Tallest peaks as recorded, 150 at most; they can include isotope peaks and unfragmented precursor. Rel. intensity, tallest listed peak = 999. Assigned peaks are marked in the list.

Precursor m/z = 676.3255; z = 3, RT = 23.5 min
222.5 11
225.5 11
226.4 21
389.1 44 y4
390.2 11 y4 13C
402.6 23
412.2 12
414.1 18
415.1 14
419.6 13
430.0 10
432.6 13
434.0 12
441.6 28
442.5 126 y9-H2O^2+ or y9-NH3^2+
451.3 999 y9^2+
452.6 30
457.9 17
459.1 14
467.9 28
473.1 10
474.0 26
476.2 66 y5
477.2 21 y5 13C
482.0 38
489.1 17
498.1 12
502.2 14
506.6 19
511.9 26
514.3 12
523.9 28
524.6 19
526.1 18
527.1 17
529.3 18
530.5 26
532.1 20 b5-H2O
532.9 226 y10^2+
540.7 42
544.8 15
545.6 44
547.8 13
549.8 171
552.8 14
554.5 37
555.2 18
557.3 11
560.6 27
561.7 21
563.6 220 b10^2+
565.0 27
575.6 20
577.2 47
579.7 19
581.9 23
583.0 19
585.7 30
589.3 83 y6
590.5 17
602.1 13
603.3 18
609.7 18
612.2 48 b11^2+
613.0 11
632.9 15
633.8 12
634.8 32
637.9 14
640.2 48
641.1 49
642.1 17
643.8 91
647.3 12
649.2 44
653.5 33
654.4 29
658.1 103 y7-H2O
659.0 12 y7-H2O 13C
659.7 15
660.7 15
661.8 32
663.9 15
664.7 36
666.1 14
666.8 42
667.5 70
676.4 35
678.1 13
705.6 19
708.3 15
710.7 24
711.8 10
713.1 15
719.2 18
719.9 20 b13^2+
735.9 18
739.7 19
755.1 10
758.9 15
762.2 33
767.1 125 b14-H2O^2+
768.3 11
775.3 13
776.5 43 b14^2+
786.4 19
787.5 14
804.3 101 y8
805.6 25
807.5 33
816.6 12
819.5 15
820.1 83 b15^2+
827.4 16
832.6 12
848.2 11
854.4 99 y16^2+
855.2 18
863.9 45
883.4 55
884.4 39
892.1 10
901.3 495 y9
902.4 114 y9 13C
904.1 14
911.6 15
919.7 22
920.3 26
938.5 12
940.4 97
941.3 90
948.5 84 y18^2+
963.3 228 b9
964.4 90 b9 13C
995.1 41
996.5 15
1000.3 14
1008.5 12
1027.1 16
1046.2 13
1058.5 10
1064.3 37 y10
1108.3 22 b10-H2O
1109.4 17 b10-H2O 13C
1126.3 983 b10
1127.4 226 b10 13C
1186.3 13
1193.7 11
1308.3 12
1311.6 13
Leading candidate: MGMTEKADVYPQSLSGGQK (prob. 99%)
Modifications: none
Calculated monoisotopic mass: 2025.9500 Da
Error: +2.3 ppm
Share of listed intensity explained: 62%
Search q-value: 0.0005
Organism: Trichococcus patagoniensis
Residues whose order the peaks leave open: G2-M3, T4-V9, Q12-S13, G16-K19

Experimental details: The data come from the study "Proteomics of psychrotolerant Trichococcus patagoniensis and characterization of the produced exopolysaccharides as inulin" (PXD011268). Sample species: Trichococcus patagoniensis. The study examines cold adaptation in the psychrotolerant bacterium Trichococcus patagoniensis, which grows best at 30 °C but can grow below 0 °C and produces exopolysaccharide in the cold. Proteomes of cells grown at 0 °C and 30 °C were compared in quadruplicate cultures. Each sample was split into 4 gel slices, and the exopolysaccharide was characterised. Cells lysed by French press; 40 µg protein run briefly on SDS gel, Coomassie stained, reduced and carbamidomethylated, cut into 4 slices, in-gel trypsin digestion; nanoLC–LTQ-Orbitrap XL MS/MS. Protein digestion was performed with trypsin. Fragmentation: CID. MS2 resolution: low (0.5 m/z tolerance).